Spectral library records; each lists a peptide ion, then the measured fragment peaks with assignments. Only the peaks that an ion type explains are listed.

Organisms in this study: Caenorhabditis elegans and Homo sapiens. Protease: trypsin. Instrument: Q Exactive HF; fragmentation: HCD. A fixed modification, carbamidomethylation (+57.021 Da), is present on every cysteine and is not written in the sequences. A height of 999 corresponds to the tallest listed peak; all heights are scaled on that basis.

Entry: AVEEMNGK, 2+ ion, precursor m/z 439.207
72.081 | 656 Imm-V;
84.044 | 140 Imm-E-H2O;
84.081 | 148 Imm-K-NH3;
102.055 | 72 Imm-E;
104.052 | 56 Imm-M;
129.102 | 137 y1-H2O;
130.086 | 78 y1-NH3;
143.118 | 999 a2;
147.112 | 139 y1;
171.113 | 233 b2;
204.134 | 106 y2;
259.092 | 46 EE internal;
318.177 | 102 y3;
432.192 | 48 y4-NH3;
449.214 | 72 y4;
707.302 | 70 y6
Match probability: 99%